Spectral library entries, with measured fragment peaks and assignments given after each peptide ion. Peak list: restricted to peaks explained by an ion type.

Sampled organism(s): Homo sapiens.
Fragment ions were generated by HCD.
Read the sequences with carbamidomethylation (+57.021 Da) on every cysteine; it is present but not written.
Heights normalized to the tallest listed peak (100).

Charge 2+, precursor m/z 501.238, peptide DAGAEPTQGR
461.25 -> I=100 = y4 | 360.20 -> I=20 = y3 |
232.14 -> I=16 = y2 | 541.22 -> I=6 = b6 |
175.12 -> I=6 = y1 | 444.22 -> I=4 = y4-NH3 |
343.17 -> I=3 = y3-NH3 | 443.24 -> I=2 = y4-H2O |
215.12 -> I=2 = y2-NH3 | 158.09 -> I=2 = y1-NH3 |
408.20 -> I=1 = y8++ | 342.19 -> I=1 = y3-H2O |
642.28 -> I=1 = b7
Estimated confidence: fairly confident

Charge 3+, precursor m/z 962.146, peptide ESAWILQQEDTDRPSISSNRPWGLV
1149.58 -> I=100 = y20++ | 159.09 -> I=58 = imm W |
1206.12 -> I=48 = y21++ | 734.91 -> I=42 = y13++ |
1093.04 -> I=38 = y19++ | 1084.52 -> I=36 = y19-NH3++ |
1029.01 -> I=35 = y18++ | 842.94 -> I=35 = y15++ |
288.12 -> I=32 = b3 | 270.11 -> I=28 = b3-H2O |
1020.50 -> I=25 = y18-NH3++ | 456.19 -> I=24 = b4-H2O |
474.20 -> I=22 = b4 | 1084.03 -> I=21 = y19-H2O++ |
258.12 -> I=21 = int. AW | 446.20 -> I=20 = a4 |
272.18 -> I=19 = int. WI-CO | 964.97 -> I=18 = y17++ |
900.46 -> I=18 = y16++ | 1312.70 -> I=16 = y12 |
508.28 -> I=15 = y9++ | 1299.16 -> I=14 = y22++ |
199.07 -> I=11 = b2-H2O | 569.27 -> I=11 = b5-H2O |
1015.54 -> I=11 = y9 | 345.16 -> I=10 = int. SAW |
587.28 -> I=8 = b5 | 571.33 -> I=7 = y5 |
300.17 -> I=6 = int. WI
Estimated confidence: confident

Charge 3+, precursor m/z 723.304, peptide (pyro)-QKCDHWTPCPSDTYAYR
972.44 -> I=100 = y8 | 110.07 -> I=57 = imm H |
175.12 -> I=37 = y1 | 136.08 -> I=32 = imm Y |
939.38 -> I=32 = b7 | 258.09 -> I=30 = int. PC |
486.72 -> I=24 = y8++ | 230.10 -> I=23 = int. PC-CO |
673.33 -> I=22 = y5 | 159.09 -> I=20 = imm W |
875.38 -> I=19 = y7 | 253.09 -> I=18 = int. DH |
133.04 -> I=15 = imm C(cam) | 788.36 -> I=15 = y6 |
921.37 -> I=7 = b7-H2O | 652.24 -> I=7 = b5 |
1229.53 -> I=6 = y10 | 572.28 -> I=6 = y4 |
954.43 -> I=6 = y8-H2O | 409.22 -> I=6 = y3 |
911.38 -> I=5 = a7 | 518.72 -> I=5 = b8++ |
470.19 -> I=5 = b7++ | 199.11 -> I=4 = int. TP |
240.13 -> I=4 = b2 | 509.72 -> I=4 = b8-H2O++ |
615.27 -> I=4 = y10++
Estimated confidence: confident

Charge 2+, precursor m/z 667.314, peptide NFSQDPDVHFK
234.12 -> I=100 = a2 | 742.39 -> I=59 = y6 |
431.24 -> I=50 = y3 | 262.12 -> I=39 = b2 |
120.08 -> I=28 = imm F | 530.31 -> I=25 = y4 |
217.10 -> I=24 = int. FS-H2O | 294.18 -> I=24 = y2 |
1072.50 -> I=22 = y9 | 449.21 -> I=19 = int. PDVH |
285.13 -> I=19 = int. HF | 245.09 -> I=16 = b2-NH3 |
857.42 -> I=12 = y7 | 596.28 -> I=10 = int. PDVHF |
147.11 -> I=10 = y1 | 331.13 -> I=9 = int. SQD |
349.15 -> I=9 = b3 | 331.14 -> I=9 = b3-H2O |
129.10 -> I=8 = y1-H2O | 216.10 -> I=8 = int. SQ |
237.13 -> I=8 = int. VH | 213.09 -> I=8 = int. DP |
257.14 -> I=6 = int. HF-CO | 244.09 -> I=6 = int. QD |
384.20 -> I=6 = int. VHF | 235.11 -> I=5 = int. FS |
371.70 -> I=5 = y6++ | 724.38 -> I=5 = y6-H2O
Estimated confidence: confident

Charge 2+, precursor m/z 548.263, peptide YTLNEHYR
831.41 -> I=100 = y6 | 718.32 -> I=90 = y5 |
136.08 -> I=65 = imm Y | 237.12 -> I=52 = a2 |
932.46 -> I=36 = y7 | 416.21 -> I=33 = y6++ |
466.73 -> I=33 = y7++ | 475.24 -> I=31 = y3 |
265.12 -> I=31 = b2 | 604.28 -> I=28 = y4 |
247.11 -> I=24 = b2-H2O | 338.18 -> I=20 = y2 |
539.75 -> I=19 = precursor-NH3++ | 175.12 -> I=15 = y1 |
187.14 -> I=14 = int. TL-CO | 359.67 -> I=13 = y5++ |
539.26 -> I=10 = precursor-H2O++ | 701.30 -> I=10 = y5-NH3 |
814.38 -> I=8 = y6-NH3 | 458.22 -> I=8 = y3-NH3 |
215.14 -> I=5 = int. TL | 457.73 -> I=5 = y7-H2O++ |
586.27 -> I=5 = y4-H2O | 407.70 -> I=5 = y6-NH3++ |
110.07 -> I=4 = imm H | 915.43 -> I=4 = y7-NH3 |
758.34 -> I=3 = b6 | 228.13 -> I=3 = int. LN |
914.45 -> I=3 = y7-H2O | 197.13 -> I=3 = int. TL-H2O |
244.09 -> I=3 = int. NE | 621.28 -> I=3 = b5 |
200.14 -> I=1 = int. LN-CO
Estimated confidence: confident

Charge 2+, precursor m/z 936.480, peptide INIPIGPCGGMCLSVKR
766.38 -> I=100 = y14++ | 228.13 -> I=78 = b2 |
661.31 -> I=39 = y12++ | 1321.61 -> I=39 = y12 |
1531.75 -> I=35 = y14 | 183.15 -> I=23 = int. IP-CO |
1264.59 -> I=20 = y11 | 175.12 -> I=15 = y1 |
632.80 -> I=14 = y11++ | 211.14 -> I=13 = int. IP |
822.92 -> I=12 = y15++ | 341.22 -> I=12 = b3 |
1007.51 -> I=10 = y9 | 268.17 -> I=10 = int. PIG |
1434.71 -> I=8 = y13 | 950.48 -> I=6 = y8 |
325.19 -> I=6 = int. NIP | 211.11 -> I=5 = b2-NH3 |
200.14 -> I=5 = a2 | 438.27 -> I=5 = b4 |
893.47 -> I=5 = y7 | 762.42 -> I=5 = y6 |
717.85 -> I=4 = y13++ | 927.96 -> I=4 = precursor-NH3++ |
1167.54 -> I=4 = y10 | 757.87 -> I=4 = y14-NH3++ |
155.08 -> I=3 = int. GP | 303.21 -> I=3 = y2 |
489.31 -> I=2 = y4 | 133.04 -> I=2 = imm C(cam)
Estimated confidence: fairly confident